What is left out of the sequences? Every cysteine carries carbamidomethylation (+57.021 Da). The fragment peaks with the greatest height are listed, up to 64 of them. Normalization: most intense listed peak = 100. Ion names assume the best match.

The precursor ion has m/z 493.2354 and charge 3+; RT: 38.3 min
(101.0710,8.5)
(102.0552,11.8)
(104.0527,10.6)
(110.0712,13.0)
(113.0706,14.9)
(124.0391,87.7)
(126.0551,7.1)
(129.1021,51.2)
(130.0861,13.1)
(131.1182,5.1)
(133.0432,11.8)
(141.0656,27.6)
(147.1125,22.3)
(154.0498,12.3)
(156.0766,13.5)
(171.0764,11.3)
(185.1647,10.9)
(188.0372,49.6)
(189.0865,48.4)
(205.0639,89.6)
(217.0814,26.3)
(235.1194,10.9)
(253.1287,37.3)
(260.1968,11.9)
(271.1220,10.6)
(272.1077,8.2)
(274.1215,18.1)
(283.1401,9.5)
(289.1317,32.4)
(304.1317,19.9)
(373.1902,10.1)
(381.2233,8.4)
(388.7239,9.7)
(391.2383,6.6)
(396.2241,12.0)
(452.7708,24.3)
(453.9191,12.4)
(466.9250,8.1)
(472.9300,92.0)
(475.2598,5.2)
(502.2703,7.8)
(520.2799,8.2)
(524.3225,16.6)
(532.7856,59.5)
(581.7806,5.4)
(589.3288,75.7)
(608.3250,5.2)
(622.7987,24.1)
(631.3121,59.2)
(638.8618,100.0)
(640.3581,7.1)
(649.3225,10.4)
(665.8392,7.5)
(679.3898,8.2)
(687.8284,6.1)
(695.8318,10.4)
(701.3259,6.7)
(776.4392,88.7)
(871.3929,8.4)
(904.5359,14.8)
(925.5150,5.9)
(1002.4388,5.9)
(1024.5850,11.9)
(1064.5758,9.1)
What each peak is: 147.1125 is y1 +K, 260.1968 is y2 +L, 391.2383 is y3 +M, 520.2799 is y4 +E, 649.3225 is y5 +E, 581.7806 is y9^2, 631.3121 is y10^2 +V, 695.8318 is y11^2 +E, 217.0814 is b2 +SE, 701.3259 is b6, 129.1021 is y1-18, 130.0861 is y1-17, 502.2703 is y4-18, 622.7987 is y10-17^2, 189.0865 is a2, 101.0710 is imm. Q, 102.0552 is imm. E, 104.0527 is imm. M
Rank 1: SEVRDNQEEMLK
ID confidence: 99%
Calculated mass: 1476.6879 Da
Cleavages seen: 9 of 11
Observed mass: 1476.684 Da
Order not shown by the fragments: R4-N6

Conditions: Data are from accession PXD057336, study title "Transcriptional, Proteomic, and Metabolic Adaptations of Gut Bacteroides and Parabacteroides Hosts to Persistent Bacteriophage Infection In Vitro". The protein sample was treated with trypsin for digestion. Instrument used: Orbitrap Exploris 480. Fragmentation used: HCD.